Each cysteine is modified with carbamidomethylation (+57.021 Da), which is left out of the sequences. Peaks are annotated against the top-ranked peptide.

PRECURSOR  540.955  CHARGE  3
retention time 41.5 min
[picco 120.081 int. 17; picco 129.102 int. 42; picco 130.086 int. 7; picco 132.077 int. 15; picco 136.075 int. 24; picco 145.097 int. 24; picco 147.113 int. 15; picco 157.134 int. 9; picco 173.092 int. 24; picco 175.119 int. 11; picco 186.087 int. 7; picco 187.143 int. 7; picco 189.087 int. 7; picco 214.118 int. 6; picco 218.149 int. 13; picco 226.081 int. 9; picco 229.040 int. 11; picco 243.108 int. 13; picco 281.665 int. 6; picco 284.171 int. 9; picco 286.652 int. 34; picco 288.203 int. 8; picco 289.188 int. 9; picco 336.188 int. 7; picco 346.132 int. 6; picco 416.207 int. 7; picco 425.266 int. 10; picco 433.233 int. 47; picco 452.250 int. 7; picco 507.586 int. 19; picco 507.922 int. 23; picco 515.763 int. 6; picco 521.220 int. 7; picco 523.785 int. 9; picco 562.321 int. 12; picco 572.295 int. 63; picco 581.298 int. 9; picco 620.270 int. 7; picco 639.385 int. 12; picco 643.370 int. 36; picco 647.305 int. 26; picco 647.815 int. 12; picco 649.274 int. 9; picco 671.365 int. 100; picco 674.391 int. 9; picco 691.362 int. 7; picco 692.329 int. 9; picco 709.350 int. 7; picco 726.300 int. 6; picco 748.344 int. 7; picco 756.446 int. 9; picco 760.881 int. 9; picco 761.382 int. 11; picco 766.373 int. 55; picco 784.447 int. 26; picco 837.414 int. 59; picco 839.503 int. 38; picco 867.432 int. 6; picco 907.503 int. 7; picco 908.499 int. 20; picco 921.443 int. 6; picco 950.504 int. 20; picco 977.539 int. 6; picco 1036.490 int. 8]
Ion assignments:
y1	147.11
y2	218.15
y3	289.19
y3^2	145.10
y4	452.25
y5	581.30
y6	709.35
y7	766.37
y8	837.41
y9	950.50
b3	416.21
b4	572.30
b4^2	286.65
b5	671.37
b5^2	336.19
b6	784.45
y1-18	129.10
y1-17	130.09
y6-17	692.33
a5	643.37
internal GQ	186.09
imm Y	136.08
Rank 1: RCVK[+27.9949]VLAGQEYAAK [90%]
Chemical formula: C70H117N21O21S
Protein: Calcium/calmodulin-dependent protein kinase type II subunit alpha (CAMK2A, Q9UQM7)
Protein positions: 29-42
Species: Homo sapiens
Observed mass: 1619.843 Da
Stretches of unproven order: R1-V3

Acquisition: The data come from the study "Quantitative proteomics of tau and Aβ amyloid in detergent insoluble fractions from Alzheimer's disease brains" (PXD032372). The material is from Homo sapiens. Recorded for this sample: material: frontal cortex; clinical group: Alzheimer's disease. Proteins were digested with trypsin. Fragmentation by HCD; spectra measured on Orbitrap Eclipse.